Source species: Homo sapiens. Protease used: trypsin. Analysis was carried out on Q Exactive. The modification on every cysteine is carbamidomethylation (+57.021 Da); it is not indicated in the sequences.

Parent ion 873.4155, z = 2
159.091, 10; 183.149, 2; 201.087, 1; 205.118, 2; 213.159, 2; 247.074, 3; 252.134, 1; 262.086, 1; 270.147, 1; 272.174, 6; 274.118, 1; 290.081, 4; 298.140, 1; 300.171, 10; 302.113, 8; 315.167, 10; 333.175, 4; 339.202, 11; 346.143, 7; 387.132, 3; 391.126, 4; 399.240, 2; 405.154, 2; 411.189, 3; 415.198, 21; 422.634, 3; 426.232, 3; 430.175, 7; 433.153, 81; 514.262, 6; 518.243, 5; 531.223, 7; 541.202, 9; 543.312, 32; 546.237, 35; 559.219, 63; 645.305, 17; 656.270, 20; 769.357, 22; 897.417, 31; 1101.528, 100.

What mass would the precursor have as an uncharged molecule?
In daltons, 1744.816, from (m/z − 1.00728) × 2.

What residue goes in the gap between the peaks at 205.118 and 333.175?
A difference of 128.057 is observed; it matches glutamine (Q), residue mass 128.059.

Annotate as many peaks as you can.
y(10) = 1101.528, b(3) = 433.153, int(PATCE) = 559.219, b(4) = 546.237, y(5) = 543.312, int(DWL) = 415.198, int(PATCEP) = 656.270, b(5) = 645.305, int(PIQ) = 339.202, immonium W = 159.091, int(WL) = 300.171, y(3)-H2O = 315.167, int(DW) = 302.113, int(PATC) = 430.175, int(WL-CO) = 272.174, int(DWLV) = 514.262, a(4) = 518.243, y(3) = 333.175, int(CE) = 290.081, int(TCE) = 391.126, int(PIQS) = 426.232, int(CEP) = 387.132, b(2) = 247.074, a(3) = 405.154, int(LV) = 213.159, int(WLV) = 399.240, y(2) = 205.118, int(PAT-H2O) = 252.134, int(PAT) = 270.147, int(DW-CO) = 274.118, int(TC) = 262.086

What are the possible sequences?
MDWLVPATCEPIQSV 99%

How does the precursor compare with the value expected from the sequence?
The calculated m/z is 873.4155, so the error is 0.0 ppm.

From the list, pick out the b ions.
b2, b3, b4 and b5.